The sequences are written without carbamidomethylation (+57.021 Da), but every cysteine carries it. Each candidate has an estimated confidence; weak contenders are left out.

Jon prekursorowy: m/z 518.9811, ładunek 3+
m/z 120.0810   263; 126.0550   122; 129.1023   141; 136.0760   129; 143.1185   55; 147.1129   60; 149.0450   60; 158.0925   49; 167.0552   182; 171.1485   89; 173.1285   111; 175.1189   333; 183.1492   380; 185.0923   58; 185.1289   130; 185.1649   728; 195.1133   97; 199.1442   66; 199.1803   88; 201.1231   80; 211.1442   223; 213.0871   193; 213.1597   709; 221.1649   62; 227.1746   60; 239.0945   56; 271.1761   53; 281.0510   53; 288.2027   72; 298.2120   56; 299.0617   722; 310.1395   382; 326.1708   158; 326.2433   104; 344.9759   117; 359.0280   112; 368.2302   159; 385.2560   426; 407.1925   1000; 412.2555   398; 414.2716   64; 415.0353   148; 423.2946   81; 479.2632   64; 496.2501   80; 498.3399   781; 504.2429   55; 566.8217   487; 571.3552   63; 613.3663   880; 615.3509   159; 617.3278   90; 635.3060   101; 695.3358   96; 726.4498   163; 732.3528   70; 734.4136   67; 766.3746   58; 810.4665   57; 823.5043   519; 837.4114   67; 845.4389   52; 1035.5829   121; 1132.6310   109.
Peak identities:
y1 +R	175.12
y2 +L	288.20
y3 +P	385.26
y4 +L	498.34
y5 +D	613.37
y6 +L	726.45
y7 +P	823.50
y7^2	412.26
y9 +PD	1035.58
y10 +P	1132.63
y10^2	566.82
y11^2 +P	615.35
b2 +LV	213.16
b3 +L	326.24
b4 +P	423.29
y1-17	158.09
y2-17	271.18
y3-17	368.23
a2	185.16
int LP-28	183.15
int PD-28	185.09
int PP	195.11
int LP	211.14
int PD	213.09
int PPD	310.14
int DPL	326.17
int PPPD	407.19
int PPPDP	504.24
int PPPDPL	617.33
int PPDPLD	635.31
Sequence: LVLPPPDPLDLPLR (confidence 99%)
Modified residues: none; Molecular formula: C74H123N17O19; Monoisotopic mass: 1553.9181 Da; Error: +2.2 ppm; Bonds covered: 11 of 13; From protein: Superkiller complex protein 2 (SKIC2, Q15477); Neutral mass: 1553.921 Da

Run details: In terms of species, the sample is from Homo sapiens. Experimental condition: material: prostate tissue, formalin-fixed paraffin-embedded; method: Super-SILAC spike-in standard, SAX fractionation, Q Exactive; extract: whole cell protein extract, FASP digest. For digestion, trypsin was used. Fragmentation was done with HCD.